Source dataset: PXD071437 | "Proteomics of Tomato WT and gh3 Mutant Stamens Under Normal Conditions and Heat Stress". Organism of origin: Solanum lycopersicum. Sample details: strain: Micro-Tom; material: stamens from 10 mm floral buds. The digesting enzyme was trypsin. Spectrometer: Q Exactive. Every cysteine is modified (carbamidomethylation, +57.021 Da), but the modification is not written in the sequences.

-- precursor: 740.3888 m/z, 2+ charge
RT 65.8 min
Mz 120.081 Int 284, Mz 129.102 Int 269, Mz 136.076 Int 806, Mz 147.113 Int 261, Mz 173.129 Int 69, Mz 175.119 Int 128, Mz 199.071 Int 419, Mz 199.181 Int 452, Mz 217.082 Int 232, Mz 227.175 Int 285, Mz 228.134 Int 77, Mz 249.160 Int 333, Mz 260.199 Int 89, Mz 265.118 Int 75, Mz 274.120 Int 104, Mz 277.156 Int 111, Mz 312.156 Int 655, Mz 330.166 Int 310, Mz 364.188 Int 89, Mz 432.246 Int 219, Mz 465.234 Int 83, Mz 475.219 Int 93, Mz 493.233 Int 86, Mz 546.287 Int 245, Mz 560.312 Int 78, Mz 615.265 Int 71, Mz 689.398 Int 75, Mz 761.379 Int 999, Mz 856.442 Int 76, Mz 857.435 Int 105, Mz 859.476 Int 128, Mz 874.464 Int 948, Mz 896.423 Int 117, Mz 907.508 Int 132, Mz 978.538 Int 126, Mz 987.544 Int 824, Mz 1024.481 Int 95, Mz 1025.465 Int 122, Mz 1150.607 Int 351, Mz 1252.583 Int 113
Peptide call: ESLYIISQNGDLK (confidence 99%)
Theoretical neutral mass: 1478.7617 Da; Share of listed intensity explained: 82%; Bonds covered: 9 of 12; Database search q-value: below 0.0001; From protein: Small ribosomal subunit protein uS15c (A0A3Q7IEB5); Position in protein: 178-190; Precursor neutral mass: 1478.763 Da; Order taken from the database: E1-S2, S7-Q8, G10-D11
Fragment ions:
129.10: y1-H2O+
136.08: immonium Y
147.11: y1+
199.07: b2-H2O+
199.18: internal II-CO
217.08: b2+
227.18: internal II
249.16: internal LY-CO
260.20: y2+
277.16: internal LY
312.16: b3-H2O+
330.17: b3+
364.19: internal SLY
432.25: y4+
465.23: a4+
475.22: b4-H2O+
493.23: b4+
546.29: y5+
761.38: y7+
856.44: y8-H2O+
857.44: y8-NH3+
874.46: y8+
987.54: y9+
1150.61: y10+